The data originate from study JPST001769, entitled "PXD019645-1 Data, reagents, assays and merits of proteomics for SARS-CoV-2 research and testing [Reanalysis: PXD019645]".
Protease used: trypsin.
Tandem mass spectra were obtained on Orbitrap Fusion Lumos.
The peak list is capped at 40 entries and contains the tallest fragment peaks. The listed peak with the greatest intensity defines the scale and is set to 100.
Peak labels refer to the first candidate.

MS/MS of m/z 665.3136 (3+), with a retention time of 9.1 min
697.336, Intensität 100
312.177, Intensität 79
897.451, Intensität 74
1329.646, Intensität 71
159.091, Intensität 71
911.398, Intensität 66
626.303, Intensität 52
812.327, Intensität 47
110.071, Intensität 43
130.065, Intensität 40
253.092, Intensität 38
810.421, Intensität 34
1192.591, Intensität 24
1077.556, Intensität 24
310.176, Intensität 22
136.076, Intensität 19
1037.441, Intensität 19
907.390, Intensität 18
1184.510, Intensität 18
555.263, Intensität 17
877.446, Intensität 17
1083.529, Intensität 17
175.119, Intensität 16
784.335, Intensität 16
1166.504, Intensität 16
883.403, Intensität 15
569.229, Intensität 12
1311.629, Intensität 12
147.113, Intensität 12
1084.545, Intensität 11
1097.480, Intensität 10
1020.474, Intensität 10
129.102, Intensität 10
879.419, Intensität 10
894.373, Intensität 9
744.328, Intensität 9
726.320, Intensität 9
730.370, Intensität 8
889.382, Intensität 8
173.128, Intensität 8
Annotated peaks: 175.119 y1+ | 312.177 y2+ | 555.263 y4+ | 626.303 y5+ | 697.336 y6+ | 810.421 y7+ | 897.451 y8+ | 1083.529 y9+ | 569.229 b5+ | 812.327 b7+ | 911.398 b8+ | 1097.480 b9+ | 1184.510 b10+ | 894.373 b8-NH3+ | 1166.504 b10-H2O+ | 784.335 a7+ | 883.403 a8+ | 253.092 internal DH | 110.071 imm(H) | 159.091 imm(W)
Rank 1: NSTHEGWVWSLAAQDHR, probability 99%
Calculated monoisotopic mass: 1992.9191 Da | Error: -0.1 ppm | Intensity explained: 67% | Backbone bonds with an ion: 10 of 16 | Precursor neutral mass: 1992.919 Da | Residues whose order the peaks leave open: N1-E5, G6-W7, Q14-D15